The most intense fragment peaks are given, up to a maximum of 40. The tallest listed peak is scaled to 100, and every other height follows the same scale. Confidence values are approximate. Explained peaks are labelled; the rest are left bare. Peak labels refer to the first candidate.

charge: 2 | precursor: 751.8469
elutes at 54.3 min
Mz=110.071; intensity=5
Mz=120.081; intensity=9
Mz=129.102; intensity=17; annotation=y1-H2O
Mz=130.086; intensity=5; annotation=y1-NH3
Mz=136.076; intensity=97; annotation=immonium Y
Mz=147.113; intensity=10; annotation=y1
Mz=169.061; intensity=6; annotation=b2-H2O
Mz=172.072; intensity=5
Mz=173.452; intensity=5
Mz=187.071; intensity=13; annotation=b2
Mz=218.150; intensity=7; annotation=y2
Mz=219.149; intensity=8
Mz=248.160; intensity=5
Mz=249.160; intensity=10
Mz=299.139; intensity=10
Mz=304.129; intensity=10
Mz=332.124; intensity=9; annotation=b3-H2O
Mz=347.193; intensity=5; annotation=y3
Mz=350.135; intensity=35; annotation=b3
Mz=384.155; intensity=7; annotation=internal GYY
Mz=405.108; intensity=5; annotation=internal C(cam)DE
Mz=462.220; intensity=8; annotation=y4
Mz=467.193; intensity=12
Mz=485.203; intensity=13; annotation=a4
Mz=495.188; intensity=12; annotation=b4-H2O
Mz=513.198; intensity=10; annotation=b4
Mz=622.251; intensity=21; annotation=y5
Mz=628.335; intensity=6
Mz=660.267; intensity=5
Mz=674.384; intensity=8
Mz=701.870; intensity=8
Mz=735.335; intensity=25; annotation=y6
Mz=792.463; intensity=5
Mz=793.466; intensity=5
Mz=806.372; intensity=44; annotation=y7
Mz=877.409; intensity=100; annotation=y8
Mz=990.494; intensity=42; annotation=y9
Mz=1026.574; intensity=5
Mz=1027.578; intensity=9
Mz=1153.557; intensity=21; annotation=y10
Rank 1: EGYYIAALC(cam)DEAK
ID confidence: 99%
Modified residues: carbamidomethylation on C9
Formula: C66H99N15O23S
Monoisotopic mass: 1501.6759 Da
Bond coverage: 11 of 12
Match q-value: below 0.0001
Protein match: Histidine--tRNA ligase (hisS, A0AA86DZV1)
Location: 319-331
Taxon: Sulfurospirillum multivorans
Residues whose order the peaks leave open: E1-G2

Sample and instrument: The study's record names Sulfurospirillum multivorans and Sulfurospirillum cavolei NBRC 109482. Recorded for this sample: material: cells; extract: crude extract, short SDS gel cleanup. The protease used was trypsin. Spectra were recorded on Orbitrap Fusion using HCD fragmentation.